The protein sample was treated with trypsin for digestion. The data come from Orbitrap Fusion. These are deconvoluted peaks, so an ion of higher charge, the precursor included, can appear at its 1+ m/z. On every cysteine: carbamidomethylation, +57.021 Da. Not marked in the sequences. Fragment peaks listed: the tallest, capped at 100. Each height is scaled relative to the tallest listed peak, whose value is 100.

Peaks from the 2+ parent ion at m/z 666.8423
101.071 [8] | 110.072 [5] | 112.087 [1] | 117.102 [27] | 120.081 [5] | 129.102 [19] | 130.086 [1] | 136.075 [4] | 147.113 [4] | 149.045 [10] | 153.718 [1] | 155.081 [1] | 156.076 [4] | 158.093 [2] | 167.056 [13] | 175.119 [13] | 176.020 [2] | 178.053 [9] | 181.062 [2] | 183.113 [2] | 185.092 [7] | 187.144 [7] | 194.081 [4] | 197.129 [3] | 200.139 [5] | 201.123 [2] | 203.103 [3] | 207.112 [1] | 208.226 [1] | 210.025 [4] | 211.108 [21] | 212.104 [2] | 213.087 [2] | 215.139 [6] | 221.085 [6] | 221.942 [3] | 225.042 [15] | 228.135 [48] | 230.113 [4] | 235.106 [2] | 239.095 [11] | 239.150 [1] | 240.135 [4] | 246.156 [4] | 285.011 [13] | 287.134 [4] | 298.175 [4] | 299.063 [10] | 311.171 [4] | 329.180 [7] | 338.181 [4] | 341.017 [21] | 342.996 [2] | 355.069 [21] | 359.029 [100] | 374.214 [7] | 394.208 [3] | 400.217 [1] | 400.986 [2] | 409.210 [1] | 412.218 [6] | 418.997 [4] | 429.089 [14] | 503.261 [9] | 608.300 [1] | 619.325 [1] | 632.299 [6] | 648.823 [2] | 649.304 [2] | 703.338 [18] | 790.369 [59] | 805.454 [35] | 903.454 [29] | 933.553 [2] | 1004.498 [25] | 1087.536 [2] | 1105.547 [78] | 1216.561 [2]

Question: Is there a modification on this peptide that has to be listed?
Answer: Negative.

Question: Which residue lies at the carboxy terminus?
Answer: Arginine, written R.

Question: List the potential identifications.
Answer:
- VQTTLSAEEQAR	99%

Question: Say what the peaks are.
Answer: y10 = 1105.547, y7 = 790.369, b2 = 228.135, y8 = 903.454, y9 = 1004.498, b2-NH3 = 211.108, y6 = 703.338, y1 = 175.119, y4 = 503.261, immonium Q = 101.071, int(TT-H2O) = 185.092, y3 = 374.214, int(TL-CO) = 187.144, b3 = 329.180, b4-H2O = 412.218, int(TL) = 215.139, y5 = 632.299, a2 = 200.139, y2 = 246.156, int(QT) = 230.113, b3-H2O = 311.171, int(TT) = 203.103, int(TL-H2O) = 197.129, int(LS-H2O) = 183.113, int(LS) = 201.123, b10 = 1087.536, int(QT-H2O) = 212.104, y1-NH3 = 158.093, y11-H2O 2+ = 608.300, immonium R-NH3 = 112.087

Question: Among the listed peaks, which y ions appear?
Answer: y1, y2, y3, y4, y5, y6, y7, y8, y9 and y10.

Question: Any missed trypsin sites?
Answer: None present.

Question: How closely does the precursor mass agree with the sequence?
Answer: Error +1.5 ppm vs. calculated m/z 666.8413.

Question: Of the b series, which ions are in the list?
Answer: b2, b3 and b10.